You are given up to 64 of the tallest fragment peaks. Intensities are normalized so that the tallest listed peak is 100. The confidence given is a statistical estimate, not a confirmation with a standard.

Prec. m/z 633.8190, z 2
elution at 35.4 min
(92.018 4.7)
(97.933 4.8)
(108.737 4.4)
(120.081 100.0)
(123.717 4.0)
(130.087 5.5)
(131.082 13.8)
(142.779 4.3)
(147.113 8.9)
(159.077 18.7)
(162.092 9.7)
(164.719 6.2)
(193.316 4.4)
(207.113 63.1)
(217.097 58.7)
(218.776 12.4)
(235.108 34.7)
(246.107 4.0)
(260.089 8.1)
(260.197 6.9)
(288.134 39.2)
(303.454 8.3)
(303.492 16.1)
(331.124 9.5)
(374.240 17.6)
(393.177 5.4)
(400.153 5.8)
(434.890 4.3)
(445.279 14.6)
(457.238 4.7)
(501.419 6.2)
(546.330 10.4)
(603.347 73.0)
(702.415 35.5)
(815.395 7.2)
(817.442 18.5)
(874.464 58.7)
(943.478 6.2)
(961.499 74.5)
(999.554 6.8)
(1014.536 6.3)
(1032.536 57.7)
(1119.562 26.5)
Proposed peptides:
1. FSASGDVGTANIK (very strong)
Modifications: none | Calculated monoisotopic mass: 1265.6252 Da | Explained intensity: 86% | Source protein: Proliferating cell nuclear antigen (PCNA, P17917) | Species: Drosophila melanogaster | Measured neutral mass: 1265.623 Da
What each peak is:
(92.018 4.7) (?)
(97.933 4.8) (?)
(108.737 4.4) (?)
(120.081 100.0) (F immonium)
(123.717 4.0) (?)
(130.087 5.5) (y1-NH3)
(131.082 13.8) (int. SA-CO)
(142.779 4.3) (?)
(147.113 8.9) (y1)
(159.077 18.7) (int. SA)
(162.092 9.7) (?)
(164.719 6.2) (?)
(193.316 4.4) (?)
(207.113 63.1) (a2)
(217.097 58.7) (b2-H2O)
(218.776 12.4) (?)
(235.108 34.7) (b2)
(246.107 4.0) (int. SAS)
(260.089 8.1) (int. SGD)
(260.197 6.9) (y2)
(288.134 39.2) (b3-H2O)
(303.454 8.3) (?)
(303.492 16.1) (?)
(331.124 9.5) (int. ASGD)
(374.240 17.6) (y3)
(393.177 5.4) (b4)
(400.153 5.8) (?)
(434.890 4.3) (?)
(445.279 14.6) (y4)
(457.238 4.7) (?)
(501.419 6.2) (?)
(546.330 10.4) (y5)
(603.347 73.0) (y6)
(702.415 35.5) (y7)
(815.395 7.2) (?)
(817.442 18.5) (y8)
(874.464 58.7) (y9)
(943.478 6.2) (y10-H2O)
(961.499 74.5) (y10)
(999.554 6.8) (?)
(1014.536 6.3) (?)
(1032.536 57.7) (y11)
(1119.562 26.5) (y12)

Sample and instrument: Origin (species): Drosophila melanogaster. Enzyme: trypsin. Instrument = Q Exactive HF; fragmentation = HCD.